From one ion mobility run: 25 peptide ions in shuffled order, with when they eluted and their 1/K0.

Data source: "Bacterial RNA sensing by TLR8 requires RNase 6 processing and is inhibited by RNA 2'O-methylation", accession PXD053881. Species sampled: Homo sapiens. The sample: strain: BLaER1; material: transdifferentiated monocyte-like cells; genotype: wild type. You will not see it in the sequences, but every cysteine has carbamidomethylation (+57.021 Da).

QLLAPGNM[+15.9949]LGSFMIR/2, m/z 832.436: 78.3 min, 1/K0 1.079
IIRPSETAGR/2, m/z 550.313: 7.9 min, 1/K0 0.881
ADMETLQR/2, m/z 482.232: 14.5 min, 1/K0 0.812
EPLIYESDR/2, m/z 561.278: 28.4 min, 1/K0 0.886
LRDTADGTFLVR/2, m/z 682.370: 34.4 min, 1/K0 0.974
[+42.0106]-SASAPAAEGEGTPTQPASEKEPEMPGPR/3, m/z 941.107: 42.9 min, 1/K0 0.999
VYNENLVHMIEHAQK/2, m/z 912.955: 49.0 min, 1/K0 1.200
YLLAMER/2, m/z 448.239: 39.3 min, 1/K0 0.812
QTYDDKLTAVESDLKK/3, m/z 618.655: 43.6 min, 1/K0 0.895
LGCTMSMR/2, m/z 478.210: 17.9 min, 1/K0 0.801
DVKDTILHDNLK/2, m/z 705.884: 35.6 min, 1/K0 0.989
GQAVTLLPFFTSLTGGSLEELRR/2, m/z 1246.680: 91.0 min, 1/K0 1.473
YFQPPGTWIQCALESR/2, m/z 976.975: 84.7 min, 1/K0 1.191
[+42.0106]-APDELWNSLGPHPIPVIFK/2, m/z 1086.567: 95.3 min, 1/K0 1.238
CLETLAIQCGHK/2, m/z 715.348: 29.2 min, 1/K0 1.029
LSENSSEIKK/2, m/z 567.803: 6.8 min, 1/K0 0.894
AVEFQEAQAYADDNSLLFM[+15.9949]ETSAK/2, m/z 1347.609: 77.2 min, 1/K0 1.337
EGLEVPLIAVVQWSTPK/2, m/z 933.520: 91.4 min, 1/K0 1.129
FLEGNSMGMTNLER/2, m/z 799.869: 57.2 min, 1/K0 1.039
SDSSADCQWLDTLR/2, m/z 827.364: 65.6 min, 1/K0 1.048
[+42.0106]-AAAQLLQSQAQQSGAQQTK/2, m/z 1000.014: 35.0 min, 1/K0 1.201
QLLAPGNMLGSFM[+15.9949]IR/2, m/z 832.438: 83.7 min, 1/K0 1.069
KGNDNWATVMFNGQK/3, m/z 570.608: 52.1 min, 1/K0 0.848
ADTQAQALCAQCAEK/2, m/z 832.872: 17.6 min, 1/K0 1.056
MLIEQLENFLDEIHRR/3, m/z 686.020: 88.8 min, 1/K0 0.893